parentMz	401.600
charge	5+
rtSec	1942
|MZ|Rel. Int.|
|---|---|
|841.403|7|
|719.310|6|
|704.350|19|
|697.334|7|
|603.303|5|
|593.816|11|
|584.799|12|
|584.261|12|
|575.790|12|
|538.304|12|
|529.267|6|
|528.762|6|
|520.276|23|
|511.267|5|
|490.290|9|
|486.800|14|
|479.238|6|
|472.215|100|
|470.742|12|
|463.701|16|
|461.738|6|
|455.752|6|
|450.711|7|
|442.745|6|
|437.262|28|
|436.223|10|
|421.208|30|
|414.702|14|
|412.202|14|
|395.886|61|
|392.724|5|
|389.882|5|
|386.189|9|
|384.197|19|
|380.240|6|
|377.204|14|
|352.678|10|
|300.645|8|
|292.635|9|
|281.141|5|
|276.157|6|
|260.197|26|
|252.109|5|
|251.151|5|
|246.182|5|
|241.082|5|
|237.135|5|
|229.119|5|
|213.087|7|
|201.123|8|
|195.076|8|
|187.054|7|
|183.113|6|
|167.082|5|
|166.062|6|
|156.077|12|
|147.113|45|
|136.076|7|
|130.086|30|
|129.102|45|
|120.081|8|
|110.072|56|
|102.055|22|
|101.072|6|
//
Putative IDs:
  EEIHNNVEVVHTYRQH | high, 90%
Monoisotopic mass: 2002.9609 Da
Bond coverage: 7 of 15
Protein: Protein NDRG1 (Ndrg1, Q62433)
Protein positions: 199-214
Organism: Mus musculus
Measured neutral mass: 2002.964 Da
Order not shown by the fragments: E1-V7, Y13-Q15
Interpreted peaks:
Imm-Q: 101.072
a1: 102.055
Imm-H: 110.072
Imm-Y: 136.076
y1: 156.077
b2-H2O: 241.082
y6 3+: 281.141
y5 2+: 352.678
y6-H2O 2+: 412.202
y6 2+: 421.208
y7-H2O 2+: 461.738
y7 2+: 470.742
int. IHNN: 479.238
y8-H2O 2+: 511.267
y8 2+: 520.276
y9-H2O 2+: 575.790
y9 2+: 584.799
y4: 603.303
y5: 704.350
b6-H2O: 719.310
y6: 841.403

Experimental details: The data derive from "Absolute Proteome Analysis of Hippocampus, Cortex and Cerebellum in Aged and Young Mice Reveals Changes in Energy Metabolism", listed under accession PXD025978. Biological source: Mus musculus. The sample: strain: C57BL/10J; extract: SDS lysate, MED FASP LysC and trypsin digest. Protease: trypsin. Spectra were recorded on Q Exactive HF using HCD fragmentation.